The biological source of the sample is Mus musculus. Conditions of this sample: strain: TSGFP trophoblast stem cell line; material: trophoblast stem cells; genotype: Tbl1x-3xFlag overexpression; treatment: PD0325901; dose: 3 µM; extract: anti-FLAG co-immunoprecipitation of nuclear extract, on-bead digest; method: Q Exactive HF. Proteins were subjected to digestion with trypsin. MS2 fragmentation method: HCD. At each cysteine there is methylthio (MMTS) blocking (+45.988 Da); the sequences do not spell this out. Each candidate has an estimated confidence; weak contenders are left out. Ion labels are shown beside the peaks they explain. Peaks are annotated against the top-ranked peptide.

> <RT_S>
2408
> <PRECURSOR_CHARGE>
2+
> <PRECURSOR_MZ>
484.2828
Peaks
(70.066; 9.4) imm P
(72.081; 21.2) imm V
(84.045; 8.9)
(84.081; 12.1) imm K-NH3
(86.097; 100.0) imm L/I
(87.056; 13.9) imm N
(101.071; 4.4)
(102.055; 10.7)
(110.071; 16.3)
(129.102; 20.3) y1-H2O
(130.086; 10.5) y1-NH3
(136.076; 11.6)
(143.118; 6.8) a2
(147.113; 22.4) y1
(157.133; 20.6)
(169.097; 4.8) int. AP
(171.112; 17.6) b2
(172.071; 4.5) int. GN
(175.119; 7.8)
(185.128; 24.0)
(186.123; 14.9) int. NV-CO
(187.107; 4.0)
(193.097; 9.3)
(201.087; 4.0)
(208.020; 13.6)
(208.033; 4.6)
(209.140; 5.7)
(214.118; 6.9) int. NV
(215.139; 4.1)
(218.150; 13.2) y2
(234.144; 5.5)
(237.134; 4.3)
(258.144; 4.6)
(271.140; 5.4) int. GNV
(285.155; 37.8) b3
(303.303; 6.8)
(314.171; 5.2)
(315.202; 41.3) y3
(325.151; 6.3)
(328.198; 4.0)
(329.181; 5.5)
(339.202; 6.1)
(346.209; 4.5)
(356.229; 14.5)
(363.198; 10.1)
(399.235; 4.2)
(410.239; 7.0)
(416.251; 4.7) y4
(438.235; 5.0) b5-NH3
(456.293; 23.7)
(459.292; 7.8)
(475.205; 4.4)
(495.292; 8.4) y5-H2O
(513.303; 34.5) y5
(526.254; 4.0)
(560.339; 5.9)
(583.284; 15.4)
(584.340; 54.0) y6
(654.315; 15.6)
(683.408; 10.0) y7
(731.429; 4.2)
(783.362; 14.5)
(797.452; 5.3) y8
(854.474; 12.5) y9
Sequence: LGNVAPTPAK
Conf.: 0.99
Modifications: none
Formula: C43H74N12O13
Mass error: +1.3 ppm
Explained intensity: 60%
Backbone bonds with an ion: 9 of 9
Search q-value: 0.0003
From protein: Treacle protein (Tcof1, O08784)
Order not fixed by the main ion series: none